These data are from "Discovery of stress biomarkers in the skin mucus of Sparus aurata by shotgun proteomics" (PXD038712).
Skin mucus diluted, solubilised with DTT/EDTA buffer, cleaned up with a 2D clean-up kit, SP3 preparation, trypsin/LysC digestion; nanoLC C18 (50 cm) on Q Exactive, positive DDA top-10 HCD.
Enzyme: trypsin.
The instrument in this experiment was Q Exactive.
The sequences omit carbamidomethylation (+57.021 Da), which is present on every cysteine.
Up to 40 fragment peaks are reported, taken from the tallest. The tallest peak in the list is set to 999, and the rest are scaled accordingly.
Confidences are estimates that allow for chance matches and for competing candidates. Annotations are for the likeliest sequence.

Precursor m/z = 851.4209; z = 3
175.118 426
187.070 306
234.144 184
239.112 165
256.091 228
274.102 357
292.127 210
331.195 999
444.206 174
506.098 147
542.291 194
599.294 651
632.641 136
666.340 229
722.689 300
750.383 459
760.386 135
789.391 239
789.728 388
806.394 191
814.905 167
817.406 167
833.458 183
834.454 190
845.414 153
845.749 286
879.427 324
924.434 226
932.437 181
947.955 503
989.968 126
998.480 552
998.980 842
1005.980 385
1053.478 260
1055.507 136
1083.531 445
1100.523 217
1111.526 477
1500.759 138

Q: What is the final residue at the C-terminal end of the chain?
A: K, that is, lysine.

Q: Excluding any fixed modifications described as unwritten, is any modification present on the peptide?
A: No, there is none to report.

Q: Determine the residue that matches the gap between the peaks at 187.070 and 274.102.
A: The gap is 87.032, which matches serine (S), residue mass 87.032.

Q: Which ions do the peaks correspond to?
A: y2 234.14, y3 331.20, y5 542.29, y12^2 666.34, y14^2 750.38, y15^2 814.91, y16^2 879.43, y17^2 947.96, y18^2 998.48, y20^2 1083.53, y21^3 760.39, y22^3 789.39, b2 187.07, b3 274.10, b5 444.21, b9 924.43, b10 1053.48, b15^2 806.39, b19^2 1005.98, b21^2 1111.53, y18-NH3^2 989.97, b3-H2O 256.09, p-H2O^3 845.41, internal TH 239.11, y22^3 13C 789.73, p-H2O^3 13C 845.75, y18^2 13C 998.98

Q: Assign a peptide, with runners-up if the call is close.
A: GESLGITHEEPAPHRPTSNPNPSK
Assignment confidence: almost certain, 99%